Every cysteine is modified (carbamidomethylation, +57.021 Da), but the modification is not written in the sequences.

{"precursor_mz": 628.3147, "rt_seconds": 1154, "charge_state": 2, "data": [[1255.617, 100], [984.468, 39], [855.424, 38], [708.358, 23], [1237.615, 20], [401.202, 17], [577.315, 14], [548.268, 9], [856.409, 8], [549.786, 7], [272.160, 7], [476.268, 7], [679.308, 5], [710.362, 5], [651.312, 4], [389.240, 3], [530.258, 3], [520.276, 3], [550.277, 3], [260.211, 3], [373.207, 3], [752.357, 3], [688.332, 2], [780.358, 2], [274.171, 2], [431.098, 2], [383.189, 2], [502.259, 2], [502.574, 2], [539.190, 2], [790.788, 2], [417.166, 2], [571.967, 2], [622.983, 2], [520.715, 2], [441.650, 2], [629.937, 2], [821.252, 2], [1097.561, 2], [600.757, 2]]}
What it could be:
* TGIEFMTSELK (0.99)
PTMs: none; Precursor error: -1.4 ppm; Backbone bonds with an ion: 7 of 10; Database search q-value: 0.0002; Organism: Akkermansia muciniphila; Order not fixed by the main ion series: T1-G2, E9-K11
Interpreted peaks: 272.160 b3, 373.207 a4, 383.189 b4-H2O, 389.240 y3, 401.202 b4, 476.268 y4, 520.276 a5, 530.258 b5-H2O, 548.268 b5, 577.315 y5, 651.312 a6, 679.308 b6, 708.358 y6, 780.358 b7, 855.424 y7, 984.468 y8, 1097.561 y9, 1255.617 precursor

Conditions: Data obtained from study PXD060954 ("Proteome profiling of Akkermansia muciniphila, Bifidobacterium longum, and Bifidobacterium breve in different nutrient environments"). Taxon: Akkermansia muciniphila ATCC BAA-835. Recorded for this sample: strain: ATCC BAA-835; treatment: monoculture; medium: BHI base medium; material: cell pellet; time: 24 h. Proteolysis: trypsin. Acquisition was done on timsTOF Pro.